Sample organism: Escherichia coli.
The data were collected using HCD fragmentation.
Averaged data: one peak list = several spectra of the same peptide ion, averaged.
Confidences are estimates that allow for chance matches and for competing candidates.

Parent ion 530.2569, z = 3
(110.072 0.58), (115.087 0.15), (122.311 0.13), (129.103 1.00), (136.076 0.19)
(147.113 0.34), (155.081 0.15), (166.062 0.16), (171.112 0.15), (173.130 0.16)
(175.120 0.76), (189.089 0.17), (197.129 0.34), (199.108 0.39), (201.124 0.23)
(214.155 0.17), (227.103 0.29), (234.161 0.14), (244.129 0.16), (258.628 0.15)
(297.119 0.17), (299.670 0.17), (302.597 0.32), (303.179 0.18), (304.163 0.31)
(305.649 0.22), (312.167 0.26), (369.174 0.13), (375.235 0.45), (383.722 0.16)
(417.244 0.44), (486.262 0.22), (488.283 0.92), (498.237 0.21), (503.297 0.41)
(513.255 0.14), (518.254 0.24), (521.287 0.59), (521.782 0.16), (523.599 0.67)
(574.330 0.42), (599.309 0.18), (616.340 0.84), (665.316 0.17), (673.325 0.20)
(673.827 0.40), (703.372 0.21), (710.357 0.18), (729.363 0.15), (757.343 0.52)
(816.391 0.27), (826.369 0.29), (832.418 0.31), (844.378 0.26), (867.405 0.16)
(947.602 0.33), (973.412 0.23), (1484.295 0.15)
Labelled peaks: [(175.120, "y1"), (304.163, "y2"), (417.244, "y3"), (488.283, "y4"), (616.340, "y5"), (832.418, "y7"), (757.343, "b7"), (844.378, "b8"), (973.412, "b9"), (599.309, "y5-NH3"), (299.670, "y5-H2O++"), (305.649, "b6-H2O++"), (826.369, "b8-H2O"), (816.391, "a8")]
Likeliest peptide: SDRATPESEQALER
Reliability: 99%
Calculated monoisotopic mass: 1587.7489 Da
Explained intensity: 33%
Bond coverage: 7 of 13
Stretches of unproven order: S1-E7